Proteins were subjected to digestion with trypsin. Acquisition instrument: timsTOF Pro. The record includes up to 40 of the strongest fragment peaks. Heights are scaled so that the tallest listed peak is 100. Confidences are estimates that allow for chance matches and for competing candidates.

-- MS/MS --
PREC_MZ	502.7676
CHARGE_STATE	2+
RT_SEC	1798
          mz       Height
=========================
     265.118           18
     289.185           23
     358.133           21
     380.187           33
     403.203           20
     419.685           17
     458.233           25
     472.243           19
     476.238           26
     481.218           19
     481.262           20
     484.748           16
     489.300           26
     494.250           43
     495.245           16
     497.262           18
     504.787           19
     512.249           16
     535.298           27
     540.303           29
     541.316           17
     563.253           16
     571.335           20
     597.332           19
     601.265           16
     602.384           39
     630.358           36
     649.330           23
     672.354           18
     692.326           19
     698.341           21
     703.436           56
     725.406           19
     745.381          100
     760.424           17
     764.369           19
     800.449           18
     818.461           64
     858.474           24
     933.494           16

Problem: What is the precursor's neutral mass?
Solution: From (m/z − 1.00728) × 2 we get 1003.521 Da.

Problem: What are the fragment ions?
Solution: 289.19 (y3); 489.30 (y5); 602.38 (y6); 703.44 (y7); 818.46 (y8); 933.49 (y9); 800.45 (y8-H2O); 698.34 (b7-H2O); 494.25 (parent-NH3²⁺)

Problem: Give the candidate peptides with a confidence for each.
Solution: ADDTLSIAAK (almost certain)

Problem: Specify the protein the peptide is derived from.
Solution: Cell division protein FtsZ (ftsZ, A0A5C6KBJ6), residues 188 to 197.

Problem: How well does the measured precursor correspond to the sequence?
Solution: Error +2.0 ppm vs. calculated m/z 502.7666.

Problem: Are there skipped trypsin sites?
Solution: Missed sites: 0.

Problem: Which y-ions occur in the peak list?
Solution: y3, y5, y6, y7, y8 and y9.